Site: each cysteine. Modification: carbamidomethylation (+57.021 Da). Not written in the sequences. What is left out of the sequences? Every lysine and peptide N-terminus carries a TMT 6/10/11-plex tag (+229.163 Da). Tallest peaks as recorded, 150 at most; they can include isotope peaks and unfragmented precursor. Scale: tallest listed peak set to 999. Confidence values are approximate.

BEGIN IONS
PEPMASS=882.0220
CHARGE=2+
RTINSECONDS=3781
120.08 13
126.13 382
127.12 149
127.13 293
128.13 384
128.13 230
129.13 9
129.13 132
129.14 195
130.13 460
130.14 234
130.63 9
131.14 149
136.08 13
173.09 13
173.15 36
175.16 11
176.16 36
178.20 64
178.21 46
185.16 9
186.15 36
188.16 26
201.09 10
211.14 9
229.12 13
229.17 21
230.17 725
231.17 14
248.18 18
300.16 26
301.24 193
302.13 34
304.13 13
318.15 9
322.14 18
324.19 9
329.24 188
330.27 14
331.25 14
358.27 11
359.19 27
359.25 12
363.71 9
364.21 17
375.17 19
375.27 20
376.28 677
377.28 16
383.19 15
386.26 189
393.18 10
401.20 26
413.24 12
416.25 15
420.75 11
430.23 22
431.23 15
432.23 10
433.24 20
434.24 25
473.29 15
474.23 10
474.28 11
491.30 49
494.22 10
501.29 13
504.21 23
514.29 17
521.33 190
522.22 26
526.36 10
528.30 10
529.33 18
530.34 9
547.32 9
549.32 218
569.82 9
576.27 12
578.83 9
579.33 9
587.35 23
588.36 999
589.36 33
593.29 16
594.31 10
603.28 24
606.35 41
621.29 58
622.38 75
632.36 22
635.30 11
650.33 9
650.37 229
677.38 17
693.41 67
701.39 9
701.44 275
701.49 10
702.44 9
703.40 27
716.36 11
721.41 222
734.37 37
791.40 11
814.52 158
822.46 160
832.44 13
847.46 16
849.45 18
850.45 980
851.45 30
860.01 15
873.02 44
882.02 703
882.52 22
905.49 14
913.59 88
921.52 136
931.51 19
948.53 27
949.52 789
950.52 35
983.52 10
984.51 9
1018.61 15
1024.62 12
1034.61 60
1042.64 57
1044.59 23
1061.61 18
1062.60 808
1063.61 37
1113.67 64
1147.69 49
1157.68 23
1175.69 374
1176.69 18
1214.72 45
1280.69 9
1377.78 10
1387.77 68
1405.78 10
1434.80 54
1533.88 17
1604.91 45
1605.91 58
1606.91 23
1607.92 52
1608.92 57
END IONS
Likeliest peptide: VGYTAEVLLPDK - confident
Modifications: only the fixed ones; Molecular formula: C76[13C]8H137N15[15N]2O23; Calculated monoisotopic mass: 1762.0282 Da; Bonds covered: 11 of 11; Species: Mus musculus; Order not shown by the fragments: none
Annotation:
reporter ion	126.13
reporter ion	127.12
reporter ion	127.13
reporter ion	128.13
reporter ion	128.13
reporter ion	129.13
reporter ion	129.13
reporter ion	129.14
reporter ion	130.13
reporter ion	130.14
reporter ion	131.14
imm(Y)	136.08
internal-TA	173.09
internal-AE	201.09
internal-LP	211.14
internal-EV	229.12
cleaved tag	230.17
cleaved tag 13C	231.17
internal-AEV	300.16
a1	301.24
internal-TAE	302.13
internal-GYT-H2O	304.13
internal-GYT	322.14
b1	329.24
a2	358.27
y1-NH3	359.25
y1	376.28
y1 13C	377.28
b2	386.26
internal-GYTA	393.18
internal-TAEV	401.20
internal-AEVL	413.24
y2-H2O	473.29
y2-NH3	474.28
y2	491.30
a3	521.33
b3	549.32
y3	588.36
y3 13C	589.36
a4	622.38
b4-H2O	632.36
b4	650.37
a5	693.41
y4	701.44
y4 13C	702.44
b5-H2O	703.40
b5	721.41
y5	814.52
a6	822.46
b6-H2O	832.44
b6	850.45
b6 13C	851.45
precursor-H2O++	873.02
precursor++	882.02
precursor++ 13C	882.52
y6	913.59
a7	921.52
b7-H2O	931.51
b7	949.52
b7 13C	950.52
y7-H2O	1024.62
a8	1034.61
y7	1042.64
b8-H2O	1044.59
b8	1062.60
b8 13C	1063.61
y8	1113.67
a9	1147.69
b9-H2O	1157.68
b9	1175.69
b9 13C	1176.69
y9	1214.72
y10	1377.78
b11	1387.77
y11	1434.80

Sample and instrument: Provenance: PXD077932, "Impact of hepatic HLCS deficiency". Origin (species): Mus musculus. Recorded for this sample: run type: fraction series; material: liver; genotype: Hlcs floxed; time: 24 h fasted; tmt mix: eGFP-injected control and iCre-injected Hlcs liver knockout; fraction: 7. Proteolysis was carried out with trypsin. Precursors were fragmented using HCD; instrument: Orbitrap Fusion Lumos.